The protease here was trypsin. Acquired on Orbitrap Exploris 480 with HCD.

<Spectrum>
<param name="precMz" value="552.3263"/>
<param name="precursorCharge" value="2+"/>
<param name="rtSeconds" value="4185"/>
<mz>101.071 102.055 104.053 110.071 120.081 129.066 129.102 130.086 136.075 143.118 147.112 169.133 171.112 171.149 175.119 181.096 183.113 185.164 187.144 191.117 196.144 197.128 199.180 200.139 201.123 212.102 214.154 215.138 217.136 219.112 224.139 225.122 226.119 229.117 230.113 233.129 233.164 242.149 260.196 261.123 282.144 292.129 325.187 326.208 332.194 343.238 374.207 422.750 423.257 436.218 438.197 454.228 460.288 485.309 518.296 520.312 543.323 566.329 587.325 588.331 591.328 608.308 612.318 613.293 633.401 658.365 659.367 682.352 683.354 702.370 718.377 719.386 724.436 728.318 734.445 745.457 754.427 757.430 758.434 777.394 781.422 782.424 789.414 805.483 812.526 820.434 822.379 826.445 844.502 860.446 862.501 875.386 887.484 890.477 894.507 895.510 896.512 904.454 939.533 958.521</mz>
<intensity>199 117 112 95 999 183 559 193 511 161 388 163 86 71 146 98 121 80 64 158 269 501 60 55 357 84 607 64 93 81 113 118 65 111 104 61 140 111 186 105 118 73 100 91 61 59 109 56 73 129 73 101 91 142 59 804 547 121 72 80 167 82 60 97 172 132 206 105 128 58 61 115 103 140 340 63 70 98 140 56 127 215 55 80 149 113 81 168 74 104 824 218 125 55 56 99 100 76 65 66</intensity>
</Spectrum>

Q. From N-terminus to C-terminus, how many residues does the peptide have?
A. 10 residues long.

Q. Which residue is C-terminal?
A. Lysine (K).

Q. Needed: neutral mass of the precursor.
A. 1102.638 Da, where the mass equals 2 times (m/z − 1.00728).

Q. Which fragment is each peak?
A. 862.501 (y8) | 520.312 (y4) | 214.154 (a2) | 129.102 (y1-18) | 543.323 (prec-18^2+) | 136.075 (Y immonium) | 147.112 (y1) | 734.445 (y6) | 101.071 (a1) | 130.086 (y1-17) | 260.196 (y2) | 633.401 (y5) | 826.445 (b8-18) | 566.329 (b6-18) | 282.144 (b3-17) | 225.122 (b2-17) | 224.139 (b2-18) | 242.149 (b2) | 374.207 (int LPY) | 230.113 (int GAT) | 454.228 (b5-17) | 212.102 (int GAT-18) | 805.483 (y7) | 423.257 (y3) | 939.533 (b9-18) | 422.750 (y8-18^2+)

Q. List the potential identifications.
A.
1. QIGATLPYLK 99%
Probably mixed in: RPELDAVIVANNIAR (3+), giving 175.119 (y1) | 587.325 (y5) | 658.365 (y6) | 682.352 (b6) | 757.430 (y7) | 781.422 (b7) | 894.507 (b8)